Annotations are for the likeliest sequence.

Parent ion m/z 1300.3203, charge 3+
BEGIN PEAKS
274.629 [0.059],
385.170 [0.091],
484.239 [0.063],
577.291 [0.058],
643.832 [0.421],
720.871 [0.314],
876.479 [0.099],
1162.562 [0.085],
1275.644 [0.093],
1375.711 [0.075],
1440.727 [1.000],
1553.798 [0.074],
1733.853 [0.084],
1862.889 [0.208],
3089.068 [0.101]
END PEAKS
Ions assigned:
mz,ion
385.170,internal PTEG
484.239,internal PTEGV
577.291,y5
643.832,y12^2+
720.871,y14^2+
876.479,y8
1162.562,b11
1275.644,b12
1440.727,y14
1553.798,y15
1733.853,b16
1862.889,b17
Rank 1: SHPSAPWTGQIIVTEEEPTEGVIPGPPTDLSVTEATR 0.90
Chemical formula: C171H268N44O60 | Share of listed intensity explained: 92% | Source protein: Myomesin-1 (Myom1, Q62234) | Location: 595-631 | Protein's organism: Mus musculus | Precursor neutral mass: 3897.939 Da | Residues the ladder does not order: S1-I11, V13-E16, P18-V22, P24-G25, P26-D29, L30-V32, T33-R37

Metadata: Sample: Mus musculus. The sample: material: soleus muscle fiber sarcoplasm, laser-microdissected; extract: tryptic digest. Digestion was done with trypsin. MS used: Q Exactive.